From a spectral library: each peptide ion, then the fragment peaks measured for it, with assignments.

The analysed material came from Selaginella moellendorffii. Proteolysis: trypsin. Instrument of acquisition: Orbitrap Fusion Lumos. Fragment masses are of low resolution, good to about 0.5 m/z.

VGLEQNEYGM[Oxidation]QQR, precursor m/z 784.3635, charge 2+
mz:483.4 ab:9
mz:514.5 ab:9
mz:635.5 ab:21 y_5
mz:636.2 ab:14
mz:640.7 ab:14
mz:641.6 ab:9
mz:652.4 ab:11
mz:684.6 ab:8
mz:697.1 ab:12
mz:699.4 ab:9
mz:706.8 ab:12
mz:709.7 ab:100
mz:710.5 ab:31
mz:716.4 ab:20
mz:719.1 ab:9
mz:719.9 ab:13
mz:722.4 ab:13
mz:724.0 ab:14
mz:726.0 ab:11
mz:727.4 ab:9
mz:730.9 ab:9
mz:734.9 ab:12
mz:735.6 ab:8
mz:738.0 ab:9
mz:740.8 ab:10
mz:743.6 ab:12
mz:744.4 ab:16
mz:745.8 ab:9
mz:746.7 ab:8
mz:748.0 ab:20
mz:751.7 ab:16
mz:752.8 ab:38
mz:753.5 ab:25 b_7-NH3
mz:754.4 ab:21
mz:757.2 ab:18
mz:758.3 ab:22
mz:761.5 ab:17
mz:762.4 ab:14
mz:763.2 ab:16
mz:764.1 ab:14
mz:765.3 ab:21
mz:766.5 ab:52
mz:767.3 ab:70
mz:768.6 ab:20
mz:769.9 ab:9
mz:770.6 ab:23 b_7
mz:771.7 ab:38
mz:772.7 ab:25
mz:775.0 ab:58 p-H2O++
mz:776.2 ab:61
mz:794.4 ab:12
mz:798.5 ab:29 y_6
mz:799.6 ab:8 y_6 13C
mz:805.8 ab:9
mz:841.8 ab:12
mz:854.9 ab:10
mz:868.8 ab:9
mz:870.8 ab:10
mz:918.0 ab:10
mz:933.7 ab:9 b_8
mz:1041.6 ab:21 y_8
mz:1042.7 ab:9 y_8 13C
mz:1064.1 ab:20
mz:1170.7 ab:11
How sure: secure

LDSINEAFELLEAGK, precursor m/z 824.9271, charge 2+
mz:404.3 ab:28 y_4
mz:517.5 ab:31 y_5
mz:630.6 ab:35 y_6
mz:637.4 ab:15
mz:654.6 ab:19 b_6-H2O
mz:655.5 ab:14
mz:702.2 ab:20
mz:703.4 ab:23
mz:704.2 ab:15
mz:711.3 ab:33 y_13++
mz:725.6 ab:14 b_7-H2O
mz:726.6 ab:17 b_7-NH3
mz:733.7 ab:15
mz:743.7 ab:22 b_7
mz:759.6 ab:39 y_7
mz:760.6 ab:23 y_7 13C
mz:768.8 ab:16 y_14++
mz:772.7 ab:20
mz:774.9 ab:14
mz:777.9 ab:15
mz:785.2 ab:23
mz:787.7 ab:14
mz:792.8 ab:21
mz:802.8 ab:36
mz:803.7 ab:19
mz:804.4 ab:24
mz:806.9 ab:31
mz:807.7 ab:70
mz:809.9 ab:17
mz:813.5 ab:26
mz:814.3 ab:16
mz:815.3 ab:22
mz:816.3 ab:68 p-H2O++
mz:864.7 ab:18
mz:875.6 ab:15
mz:888.8 ab:15
mz:890.7 ab:21 b_8
mz:895.6 ab:16
mz:906.7 ab:96 y_8
mz:907.8 ab:50 y_8 13C
mz:962.7 ab:27
mz:977.8 ab:90 y_9
mz:978.8 ab:81
mz:979.8 ab:19
mz:1003.8 ab:16
mz:1006.0 ab:20
mz:1009.4 ab:31
mz:1019.7 ab:15 b_9
mz:1029.1 ab:15
mz:1045.1 ab:18
mz:1088.8 ab:15 y_10-H2O
mz:1106.9 ab:37 y_10
mz:1107.9 ab:39
mz:1116.2 ab:51
mz:1117.0 ab:33
mz:1132.8 ab:15 b_10
mz:1156.9 ab:21
mz:1220.8 ab:100 y_11
mz:1221.9 ab:84 y_11 13C
mz:1222.9 ab:25
mz:1246.0 ab:30 b_11
mz:1247.1 ab:26 b_11 13C
mz:1374.9 ab:20 b_12
mz:1422.0 ab:21
How sure: secure

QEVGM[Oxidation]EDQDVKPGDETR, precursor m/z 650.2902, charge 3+
mz:312.2 ab:12
mz:402.0 ab:16
mz:451.5 ab:39 y_8++
mz:529.6 ab:12
mz:533.4 ab:11
mz:550.4 ab:13
mz:559.1 ab:14
mz:564.9 ab:74 y_15+++
mz:572.9 ab:17 y_10++
mz:584.9 ab:16
mz:600.2 ab:19
mz:601.1 ab:33
mz:602.1 ab:16
mz:606.4 ab:10
mz:612.5 ab:20
mz:613.2 ab:10
mz:614.4 ab:16
mz:616.6 ab:15
mz:617.6 ab:100
mz:618.5 ab:38
mz:619.7 ab:29
mz:623.1 ab:90
mz:623.8 ab:32
mz:628.2 ab:26
mz:629.3 ab:42
mz:630.5 ab:72 y_11++
mz:631.4 ab:16
mz:632.2 ab:62
mz:633.0 ab:35
mz:634.2 ab:17
mz:635.1 ab:17
mz:636.9 ab:40
mz:638.0 ab:68
mz:639.0 ab:50
mz:640.2 ab:34
mz:641.1 ab:71
mz:641.9 ab:27
mz:644.3 ab:16 p-H2O+++
mz:669.3 ab:12
mz:674.5 ab:73 y_6
mz:675.4 ab:17 y_6 13C
mz:686.1 ab:15
mz:695.1 ab:63 y_12++
mz:705.3 ab:11
mz:754.5 ab:12
mz:764.3 ab:15
mz:765.0 ab:11
mz:784.6 ab:11
mz:797.0 ab:63 y_14++
mz:797.6 ab:96
mz:799.1 ab:11
mz:808.4 ab:10
mz:828.9 ab:44
mz:833.6 ab:18
mz:846.8 ab:67 y_15++
mz:880.6 ab:12
mz:889.7 ab:11
mz:890.7 ab:14
mz:891.6 ab:14
mz:1030.7 ab:24
mz:1031.6 ab:14
mz:1032.6 ab:11
mz:1129.7 ab:16
mz:1130.8 ab:14
How sure: secure

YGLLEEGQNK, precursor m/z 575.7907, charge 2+
mz:221.2 ab:7 b_2
mz:279.2 ab:7 y_5-H2O++
mz:298.3 ab:6
mz:334.2 ab:22 b_3
mz:366.2 ab:10
mz:419.4 ab:17 a_4
mz:446.3 ab:25 y_4
mz:447.5 ab:19
mz:465.6 ab:13
mz:466.6 ab:7
mz:502.4 ab:6
mz:504.1 ab:8
mz:513.7 ab:40
mz:517.2 ab:8
mz:528.1 ab:6
mz:530.5 ab:6
mz:534.6 ab:49
mz:540.5 ab:9
mz:542.7 ab:10
mz:543.7 ab:9
mz:545.9 ab:6
mz:548.5 ab:13
mz:549.6 ab:11
mz:551.8 ab:10
mz:553.2 ab:11
mz:554.1 ab:9
mz:555.0 ab:11
mz:555.8 ab:27
mz:557.2 ab:24
mz:558.2 ab:62
mz:559.0 ab:17
mz:559.8 ab:6
mz:560.6 ab:9
mz:561.9 ab:7
mz:563.1 ab:24
mz:564.0 ab:23
mz:565.7 ab:19
mz:566.6 ab:83 p-H2O++
mz:567.4 ab:73
mz:569.4 ab:7
mz:631.9 ab:19
mz:672.2 ab:6
mz:673.4 ab:8
mz:686.6 ab:7 y_6-H2O
mz:687.4 ab:8
mz:696.7 ab:37
mz:700.4 ab:10
mz:704.4 ab:100 y_6
mz:705.5 ab:35
mz:763.6 ab:11
mz:770.0 ab:59
mz:770.6 ab:24
mz:813.4 ab:8
mz:817.6 ab:68 y_7
mz:818.6 ab:20 y_7 13C
mz:838.8 ab:8
mz:867.7 ab:7
mz:890.7 ab:12 b_8
mz:930.7 ab:13 y_8
mz:965.7 ab:9
mz:987.7 ab:9 y_9
mz:988.8 ab:6 y_9 13C
mz:1004.7 ab:6 b_9
mz:1005.7 ab:7
How sure: secure

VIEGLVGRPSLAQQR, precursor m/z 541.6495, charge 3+
mz:185.3 ab:3 a_2
mz:213.2 ab:4 b_2
mz:342.3 ab:2
mz:358.3 ab:2
mz:368.3 ab:2
mz:386.3 ab:6
mz:387.3 ab:2
mz:390.3 ab:2
mz:399.1 ab:3
mz:400.4 ab:3 y_7++
mz:412.8 ab:6 b_8++
mz:413.6 ab:3
mz:462.1 ab:5
mz:465.2 ab:2
mz:471.2 ab:2
mz:478.7 ab:4
mz:482.4 ab:3
mz:484.4 ab:3
mz:485.9 ab:2
mz:487.3 ab:2
mz:503.4 ab:2
mz:507.1 ab:31 y_9++
mz:507.9 ab:2
mz:509.7 ab:2
mz:510.4 ab:5
mz:512.5 ab:6 b_5
mz:513.4 ab:2 b_5 13C
mz:519.7 ab:3
mz:520.6 ab:2
mz:523.2 ab:2
mz:524.0 ab:4
mz:526.1 ab:2
mz:529.1 ab:2
mz:529.9 ab:2
mz:531.8 ab:11
mz:532.6 ab:13
mz:533.5 ab:4
mz:556.7 ab:25 y_10++
mz:581.4 ab:4
mz:611.5 ab:7 b_6
mz:612.8 ab:6
mz:613.6 ab:4
mz:615.8 ab:2
mz:638.5 ab:4
mz:641.7 ab:25 y_12++
mz:642.6 ab:3
mz:668.6 ab:2
mz:680.2 ab:4
mz:681.2 ab:4
mz:694.5 ab:3
mz:695.6 ab:19
mz:696.6 ab:11
mz:697.6 ab:4
mz:706.3 ab:100 y_13++
mz:707.2 ab:13
mz:726.1 ab:2
mz:762.7 ab:3 y_14++
mz:799.6 ab:8 y_7
mz:800.7 ab:3 y_7 13C
mz:823.6 ab:14
mz:866.7 ab:2
mz:922.7 ab:2
mz:923.7 ab:2
mz:970.7 ab:2
How sure: secure